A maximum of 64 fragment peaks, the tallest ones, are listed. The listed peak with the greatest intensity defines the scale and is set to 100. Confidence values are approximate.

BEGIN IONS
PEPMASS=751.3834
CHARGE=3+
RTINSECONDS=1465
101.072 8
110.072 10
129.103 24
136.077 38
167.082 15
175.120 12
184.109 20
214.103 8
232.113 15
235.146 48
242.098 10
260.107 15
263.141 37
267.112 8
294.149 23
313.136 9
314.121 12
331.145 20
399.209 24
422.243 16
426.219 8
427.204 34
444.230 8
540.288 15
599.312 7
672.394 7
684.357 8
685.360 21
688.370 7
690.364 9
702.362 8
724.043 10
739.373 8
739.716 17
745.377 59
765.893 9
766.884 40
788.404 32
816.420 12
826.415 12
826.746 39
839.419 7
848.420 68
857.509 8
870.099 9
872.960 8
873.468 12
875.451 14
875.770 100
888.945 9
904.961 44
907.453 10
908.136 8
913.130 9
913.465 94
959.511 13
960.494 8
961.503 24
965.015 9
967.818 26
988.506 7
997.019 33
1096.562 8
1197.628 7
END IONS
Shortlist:
1. QMALLYYTATHSAEHLKKM[+15.9949], secure, 99%
PTMs: oxidation on M19
Elemental formula: C100H158N26O29S2
Mass error: +6.8 ppm
Cleavages seen: 12 of 18
Fragment matches: 848.42 y14²⁺ | 745.38 p-H2O³⁺ | 904.96 y15²⁺ | 766.88 y13²⁺ | 136.08 imm Y | 427.20 b4-NH3 | 997.02 y17²⁺ | 961.50 y16²⁺ | 294.15 y2 | 685.36 y12²⁺ | 331.15 b3 | 422.24 y3 | 540.29 b5-NH3 | 232.11 a2 | 260.11 b2 | 959.51 y8 | 816.42 y14-CH4SO²⁺ | 873.47 y15-CH4SO²⁺ M+1 | 314.12 b3-NH3 | 110.07 imm H | 907.45 b16-NH3²⁺ | 242.10 b2-H2O | 313.14 b3-H2O | 702.36 b6-H2O | 1096.56 y9 | 444.23 b4 | 426.22 b4-H2O | 872.96 y15-CH4SO²⁺ | 101.07 a1 | 267.11 internal EH | 1197.63 y10 | 839.42 y14-H2O²⁺ | 599.31 y10²⁺ | 672.39 y5 | 988.51 y17-NH3²⁺

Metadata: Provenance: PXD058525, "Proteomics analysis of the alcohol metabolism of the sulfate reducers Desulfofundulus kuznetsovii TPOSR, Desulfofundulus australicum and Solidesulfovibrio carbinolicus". Conditions of this sample: material: cells; genotype: wild type; treatment: electron donor: ethanol; dose: 20 mM; medium: sulfate basal medium with cobalt and vitamin B12; time: mid-exponential phase. The protease here was trypsin. Acquired on Orbitrap Exploris 480 with HCD.